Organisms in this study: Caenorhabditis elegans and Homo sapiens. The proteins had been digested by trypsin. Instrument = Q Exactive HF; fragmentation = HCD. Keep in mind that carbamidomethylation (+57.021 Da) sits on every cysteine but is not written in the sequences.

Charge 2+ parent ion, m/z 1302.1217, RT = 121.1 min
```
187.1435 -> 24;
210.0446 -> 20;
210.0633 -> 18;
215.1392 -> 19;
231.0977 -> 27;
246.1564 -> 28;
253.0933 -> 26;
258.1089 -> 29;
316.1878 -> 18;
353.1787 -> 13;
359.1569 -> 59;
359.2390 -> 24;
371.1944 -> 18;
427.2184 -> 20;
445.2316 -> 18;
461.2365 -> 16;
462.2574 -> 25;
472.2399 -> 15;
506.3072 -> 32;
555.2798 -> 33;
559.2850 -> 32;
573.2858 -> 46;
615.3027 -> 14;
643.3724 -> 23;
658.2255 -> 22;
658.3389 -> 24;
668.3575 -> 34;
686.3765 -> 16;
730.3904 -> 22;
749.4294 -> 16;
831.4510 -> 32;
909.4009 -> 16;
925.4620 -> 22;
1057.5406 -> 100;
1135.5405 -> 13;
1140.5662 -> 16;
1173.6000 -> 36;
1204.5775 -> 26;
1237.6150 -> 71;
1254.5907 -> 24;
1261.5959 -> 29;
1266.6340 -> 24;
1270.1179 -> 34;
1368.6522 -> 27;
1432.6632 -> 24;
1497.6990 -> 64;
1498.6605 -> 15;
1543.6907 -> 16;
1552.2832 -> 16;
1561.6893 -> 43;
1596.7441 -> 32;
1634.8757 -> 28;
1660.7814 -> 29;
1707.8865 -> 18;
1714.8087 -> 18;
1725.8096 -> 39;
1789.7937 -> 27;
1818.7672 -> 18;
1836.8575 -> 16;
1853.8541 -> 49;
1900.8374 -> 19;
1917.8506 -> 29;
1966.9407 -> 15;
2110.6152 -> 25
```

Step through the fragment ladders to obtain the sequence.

A precursor at m/z 1302.1217 with charge 2+ means a neutral mass of 2602.229 Da.

y ladder (C-terminus first), start = water + proton (19.018):
y2 246.1564: +227.1386 = a gap, perhaps A + R, or L/I + N, or Q + V
y3 359.2390: +113.0826 = L/I
y4 506.3072: +147.0682 = F
y5 643.3724: +137.0652 = H
y6 730.3904: +87.0180 = S
y7 831.4510: +101.0606 = T
y9 1057.5406: +226.0896 = a gap, perhaps E + P
y10 1204.5775: +147.0369 = M(+15.99)
y12 1432.6632: +228.0857 = a gap, perhaps M + P, or N + N
y13 1561.6893: +129.0261 = E
y15 1789.7937: +228.1044 = a gap, perhaps D + L/I, or E + V, or M + P, or N + N
y16 1917.8506: +128.0569 = Q
Step from the last y ion to MH+: 685.39 = a stretch of undetermined residues

b series read N-terminus first; origin at a proton (1.007):
b2 215.1392: +214.1319 = a gap, perhaps L/I + T
b3 316.1878: +101.0486 = T
b4 445.2316: +129.0438 = E
b5 573.2858: +128.0542 = Q
b6 686.3765: +113.0907 = L/I

Sequence with mass gaps: (214.1319 Da)TEQLQ(228.1044 Da)E(228.0857 Da)M(ox)(226.0896 Da)TSHFL(227.1386 Da). Leu and Ile weigh the same, so both are written L.

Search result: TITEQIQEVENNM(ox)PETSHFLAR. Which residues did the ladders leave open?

Gap 214.1319 -> TI (214.132)
Gap 228.1044 -> EV (228.111)
Gap 228.0857 -> NN (228.086)
Gap 226.0896 -> PE (226.095)
Gap 227.1386 -> AR (227.138)
Its calculated mass is 2602.233 Da, and the precursor gives 2602.229.

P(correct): 99%
Annotation: 187.1435 a2, 215.1392 b2, 231.0977 internal-TE, 246.1564 y2, 258.1089 internal-EQ, 316.1878 b3, 353.1787 internal-EQI-H2O, 359.1569 internal-TEQ, 359.2390 y3, 371.1944 internal-EQI, 427.2184 b4-H2O, 445.2316 b4, 472.2399 internal-ITEQ, 506.3072 y4, 555.2798 b5-H2O, 573.2858 b5, 643.3724 y5, 668.3575 b6-H2O, 686.3765 b6, 730.3904 y6, 831.4510 y7, 925.4620 b8-H2O, 1057.5406 y9, 1135.5405 y19-H2O++, 1204.5775 y10, 1270.1179 p-CH4SO++, 1432.6632 y12, 1497.6990 y13-CH4SO, 1543.6907 y13-H2O, 1561.6893 y13, 1660.7814 y14, 1725.8096 y15-CH4SO, 1789.7937 y15, 1900.8374 y16-NH3, 1917.8506 y16